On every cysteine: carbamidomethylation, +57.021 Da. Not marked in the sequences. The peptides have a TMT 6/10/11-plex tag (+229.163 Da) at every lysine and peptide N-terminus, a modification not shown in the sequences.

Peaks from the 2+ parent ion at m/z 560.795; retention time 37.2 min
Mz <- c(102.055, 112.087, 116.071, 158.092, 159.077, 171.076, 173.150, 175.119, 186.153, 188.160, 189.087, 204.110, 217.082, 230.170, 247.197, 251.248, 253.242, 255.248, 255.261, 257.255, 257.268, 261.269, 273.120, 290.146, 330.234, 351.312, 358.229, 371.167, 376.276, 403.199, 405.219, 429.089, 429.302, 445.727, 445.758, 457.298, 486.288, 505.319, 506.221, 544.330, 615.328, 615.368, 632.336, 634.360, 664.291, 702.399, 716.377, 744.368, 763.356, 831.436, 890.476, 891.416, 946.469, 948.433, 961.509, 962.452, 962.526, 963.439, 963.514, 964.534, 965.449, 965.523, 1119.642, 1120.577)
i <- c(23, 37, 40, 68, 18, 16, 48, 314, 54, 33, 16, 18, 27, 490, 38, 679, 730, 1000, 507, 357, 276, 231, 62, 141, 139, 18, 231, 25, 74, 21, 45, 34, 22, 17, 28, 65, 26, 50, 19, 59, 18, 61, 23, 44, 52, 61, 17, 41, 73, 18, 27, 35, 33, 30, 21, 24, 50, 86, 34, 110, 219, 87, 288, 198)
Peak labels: 175.119 = y1 +R; 290.146 = y2 +D; 506.221 = y4 +SE; 664.291 = y6 +SA; 763.356 = y7 +V; 358.229 = b1 +Q; 457.298 = b2 +V; 544.330 = b3 +S; 615.368 = b4 +A; 702.399 = b5 +S; 831.436 = b6 +E; 946.469 = b7 +D; 158.092 = y1-NH3; 273.120 = y2-NH3; 330.234 = a1; 429.302 = a2; 1120.577 = p; 102.055 = imm(E); 112.087 = imm(R-NH3); 230.170 = whole tag
Putative peptide: QVSASEDR 0.99
Mods: only the fixed ones | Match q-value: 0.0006 | Source protein: Lamin B2 (A0A3Q2CXX1) | Position in protein: 312-319 | Neutral mass: 1119.575 Da | Order not fixed by the main ion series: none

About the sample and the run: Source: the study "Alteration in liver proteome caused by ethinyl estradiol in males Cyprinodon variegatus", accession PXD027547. The origin of the sample is Cyprinodon variegatus. Conditions of this sample: run type: fraction series; material: liver; sex: male; TMT mix: 5 ethinyl estradiol 100 ng/L pools and 5 solvent control (DMSO) pools; time: 7 days exposure. Proteins were cut into peptides with trypsin. Mass spectrometer: LTQ Orbitrap Elite.